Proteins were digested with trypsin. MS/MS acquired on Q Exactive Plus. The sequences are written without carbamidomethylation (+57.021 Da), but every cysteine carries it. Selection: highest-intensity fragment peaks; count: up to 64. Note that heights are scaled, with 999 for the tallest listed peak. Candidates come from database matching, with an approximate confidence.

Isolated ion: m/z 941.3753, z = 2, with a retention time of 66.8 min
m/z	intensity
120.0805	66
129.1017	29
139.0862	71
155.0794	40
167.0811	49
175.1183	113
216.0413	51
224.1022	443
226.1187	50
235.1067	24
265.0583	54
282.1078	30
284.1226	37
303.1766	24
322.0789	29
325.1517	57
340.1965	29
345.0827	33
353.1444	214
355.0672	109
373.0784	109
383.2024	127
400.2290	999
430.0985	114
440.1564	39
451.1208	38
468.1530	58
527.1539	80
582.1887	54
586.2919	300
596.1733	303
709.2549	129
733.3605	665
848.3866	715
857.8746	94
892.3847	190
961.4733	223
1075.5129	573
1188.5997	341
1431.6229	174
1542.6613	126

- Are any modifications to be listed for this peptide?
  Yes, specifically phosphorylation on S1 and phosphorylation on Y5.

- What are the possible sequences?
  S[Phospho]PGEY[Phospho]INIDFGEPGAR, 99%

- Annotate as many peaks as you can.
  imm. F = 120.0805, internal PG = 155.0794, b2-H3PO4+ = 167.0811, y1+ = 175.1183, imm. Y(ph) = 216.0413, b3-H3PO4+ = 224.1022, internal PGA = 226.1187, b2+ = 265.0583, internal PGE = 284.1226, y3+ = 303.1766, b3+ = 322.0789, internal EY[Phospho]-CO = 345.0827, b4-H3PO4+ = 353.1444, internal EY[Phospho]-H2O = 355.0672, internal EY[Phospho] = 373.0784, y4-NH3+ = 383.2024, y4+ = 400.2290, internal GEY[Phospho] = 430.0985, b4+ = 451.1208, internal PGEY[Phospho] = 527.1539, y6+ = 586.2919, b5-H3PO4+ = 596.1733, b6-H3PO4+ = 709.2549, y7+ = 733.3605, y8+ = 848.3866, y15++ = 857.8746, p-H3PO4++ = 892.3847, y9+ = 961.4733, y10+ = 1075.5129, y11+ = 1188.5997, y12+ = 1431.6229, y13-H2O+ = 1542.6613